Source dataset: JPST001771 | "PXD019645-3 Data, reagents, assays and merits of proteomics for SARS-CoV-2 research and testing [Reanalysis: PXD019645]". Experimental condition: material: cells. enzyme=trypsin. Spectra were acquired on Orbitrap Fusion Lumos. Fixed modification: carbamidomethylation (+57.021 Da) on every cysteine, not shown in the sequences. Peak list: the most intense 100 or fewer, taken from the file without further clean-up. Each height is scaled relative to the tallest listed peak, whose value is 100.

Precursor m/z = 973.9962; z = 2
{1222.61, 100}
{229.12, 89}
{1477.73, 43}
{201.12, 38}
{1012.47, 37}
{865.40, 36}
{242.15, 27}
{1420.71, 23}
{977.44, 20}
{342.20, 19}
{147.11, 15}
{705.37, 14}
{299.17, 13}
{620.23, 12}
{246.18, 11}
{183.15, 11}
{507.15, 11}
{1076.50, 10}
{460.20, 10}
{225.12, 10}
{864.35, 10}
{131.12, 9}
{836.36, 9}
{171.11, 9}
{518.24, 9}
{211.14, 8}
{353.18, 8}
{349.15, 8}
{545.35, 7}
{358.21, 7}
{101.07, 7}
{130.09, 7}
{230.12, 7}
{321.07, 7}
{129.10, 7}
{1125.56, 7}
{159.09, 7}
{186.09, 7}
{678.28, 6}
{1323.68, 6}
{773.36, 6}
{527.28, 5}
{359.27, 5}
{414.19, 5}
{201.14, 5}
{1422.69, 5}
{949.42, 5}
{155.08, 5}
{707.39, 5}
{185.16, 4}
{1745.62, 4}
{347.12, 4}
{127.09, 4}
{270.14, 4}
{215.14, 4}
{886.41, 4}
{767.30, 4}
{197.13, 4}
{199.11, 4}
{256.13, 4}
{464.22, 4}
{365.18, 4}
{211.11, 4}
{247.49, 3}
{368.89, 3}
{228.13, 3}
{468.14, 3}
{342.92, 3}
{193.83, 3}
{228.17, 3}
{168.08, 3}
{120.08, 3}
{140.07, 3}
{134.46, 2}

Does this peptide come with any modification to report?
Nope.

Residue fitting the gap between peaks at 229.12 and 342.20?
Here the gap is 113.08, a match for leucine or isoleucine (L/I) with its residue mass of 113.08.

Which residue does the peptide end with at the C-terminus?
Lysine, written K.

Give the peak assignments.
y(1) 147.11, y(2) 246.18, y(3) 359.27, y(4) 545.35, y(5) 705.37, y(6) 865.40, y(7) 1012.47, y(8) 1125.56, y(9) 1222.61, y(10) 1323.68, y(11) 1420.71, y(12) 1477.73, b(2) 229.12, b(3) 342.20, b(5) 527.28, y(1)-H2O 129.10, y(1)-NH3 130.09, y(2)-H2O 228.17, b(2)-H2O 211.11, a(2) 201.12, int GP-CO 127.09, int GP 155.08, int PT-CO 171.11, int PL-CO 183.15, int QG 186.09, int PT 199.11, int PL 211.14, int LQ 242.15, int GPT 256.13, int LQG 299.17, int CC 321.07, int CW 347.12, int GPTP 353.18, int PLF 358.21, int CWL 460.20, int FCC 468.14, int CCW 507.15, int PLFC 518.24, int CCWL 620.23, int PLFCC 678.28, int PLFCCW 864.35, imm Q 101.07, imm F 120.08, imm W 159.09, b(2) iso1 230.12

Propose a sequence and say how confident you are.
VELQGPTPLFCCWLVK
Estimated confidence: 99%

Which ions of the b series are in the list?
b2, b3 and b5.

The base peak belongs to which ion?
The peak at m/z 1222.61 is the ion y(9), which here means the last 9 residues (PLFCCWLVK), charge 1+.

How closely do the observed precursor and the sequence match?
m/z (calc) = 973.9970; error = -0.8 ppm.